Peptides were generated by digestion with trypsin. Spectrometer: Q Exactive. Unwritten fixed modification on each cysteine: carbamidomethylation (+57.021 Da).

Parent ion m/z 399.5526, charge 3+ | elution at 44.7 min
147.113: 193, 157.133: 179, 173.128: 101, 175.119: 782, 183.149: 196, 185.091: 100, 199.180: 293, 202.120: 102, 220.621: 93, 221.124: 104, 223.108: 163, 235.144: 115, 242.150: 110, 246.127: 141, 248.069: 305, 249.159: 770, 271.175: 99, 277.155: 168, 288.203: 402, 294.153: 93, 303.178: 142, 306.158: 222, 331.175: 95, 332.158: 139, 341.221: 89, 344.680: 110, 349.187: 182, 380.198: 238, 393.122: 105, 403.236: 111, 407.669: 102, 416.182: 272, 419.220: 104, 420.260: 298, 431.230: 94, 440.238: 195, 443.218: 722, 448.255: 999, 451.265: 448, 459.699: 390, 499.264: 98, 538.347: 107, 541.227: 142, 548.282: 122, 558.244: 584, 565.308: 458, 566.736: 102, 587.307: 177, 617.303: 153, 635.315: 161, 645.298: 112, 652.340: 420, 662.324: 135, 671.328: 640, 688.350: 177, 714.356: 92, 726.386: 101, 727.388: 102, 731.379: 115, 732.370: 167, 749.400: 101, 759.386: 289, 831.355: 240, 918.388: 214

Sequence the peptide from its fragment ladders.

Precursor neutral mass is 1195.636 Da (m/z 399.5526, charge state 3+).

The y ions, taken from the C-terminus, build up from water plus a proton (19.018):
y1 175.119: +156.101 = R
y2 288.203: +113.084 = L/I
y3 451.265: +163.062 = Y
y4 565.308: +114.043 = N
y5 652.340: +87.032 = S
y6 749.400: +97.060 = P
From the last y ion up to MH+: 447.24 = an unread stretch

The b series is read from the N-terminus and starts from a proton (1.007):
b ion 349.187: +348.180 = an unread stretch
b ion 448.255: +99.068 = V

So far the sequence reads <gap 348.180>VPSNYLR, with masses in place of the unread parts. L stands for leucine or isoleucine, which have the same mass.

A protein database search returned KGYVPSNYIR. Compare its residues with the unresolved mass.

- KGY: calculated 348.180, observed 348.180
Calculated mass 1195.635 Da; observed 1195.636 Da.

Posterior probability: 99%
Marked peaks: {"y1": 175.119, "y2-17": 271.175, "y2": 288.203, "b3-18": 331.175, "b3-17": 332.158, "b3": 349.187, "a4": 420.260, "b4-17": 431.230, "b4": 448.255, "y3": 451.265, "y4-17": 548.282, "y4": 565.308, "y5-17": 635.315, "y5": 652.340, "y6-18": 731.379, "y6-17": 732.370, "y6": 749.400}